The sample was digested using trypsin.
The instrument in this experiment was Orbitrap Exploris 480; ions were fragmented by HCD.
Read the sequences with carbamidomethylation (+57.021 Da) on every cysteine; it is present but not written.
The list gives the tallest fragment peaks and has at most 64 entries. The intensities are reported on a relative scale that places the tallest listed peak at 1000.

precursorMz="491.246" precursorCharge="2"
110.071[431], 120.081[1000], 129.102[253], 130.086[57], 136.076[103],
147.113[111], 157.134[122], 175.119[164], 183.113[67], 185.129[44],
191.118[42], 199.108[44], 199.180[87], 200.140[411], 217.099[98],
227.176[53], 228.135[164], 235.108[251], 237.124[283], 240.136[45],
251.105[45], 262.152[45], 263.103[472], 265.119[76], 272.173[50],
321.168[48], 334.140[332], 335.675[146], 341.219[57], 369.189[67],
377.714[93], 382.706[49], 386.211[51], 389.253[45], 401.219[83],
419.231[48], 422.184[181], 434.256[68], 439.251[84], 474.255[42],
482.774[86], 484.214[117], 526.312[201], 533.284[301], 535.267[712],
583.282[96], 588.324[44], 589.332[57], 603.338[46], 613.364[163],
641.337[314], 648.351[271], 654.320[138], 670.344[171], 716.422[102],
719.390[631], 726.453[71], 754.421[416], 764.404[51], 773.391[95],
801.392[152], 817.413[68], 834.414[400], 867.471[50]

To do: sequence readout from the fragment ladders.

The uncharged mass of the precursor at m/z 491.246 (2+) is 980.477 Da.

Take water plus a proton (19.018) as the start and read the y series from the C-terminus:
y1 175.119: +156.101 = R
y2 262.152: +87.033 = S
y3 422.184: +160.032 = C(+57.02)
y4 535.267: +113.083 = L/I
y5 648.351: +113.084 = L/I
y6 719.390: +71.039 = A
y7 834.414: +115.024 = a gap consistent with D
Last y -> MH+ (whole peptide): 147.07 = F

The b-ion series, read from the N-terminus, with a start of 1.007 (one proton):
b2 263.103: +262.096 = a gap consistent with D + F, or M + M
b3 334.140: +71.037 = A

Reading, N- to C-terminus: F[115.024 Da]ALLCSR (unresolved stretches are given as masses). L = Leu or Ile.

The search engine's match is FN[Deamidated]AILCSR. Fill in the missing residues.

N[Deamidated] weighs 115.027, for the gap of 115.024.
The peptide's calculated mass is 980.475 Da.

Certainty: very high
Ion assignments: imm(F) = 120.081, internal AI-CO = 157.134, y1 = 175.119, internal AI = 185.129, internal IL-CO = 199.180, internal IL = 227.176, a2 = 235.108, y2 = 262.152, b2 = 263.103, b3 = 334.140, y3 = 422.184, y4 = 535.267, y5 = 648.351, y6 = 719.390, y7 = 834.414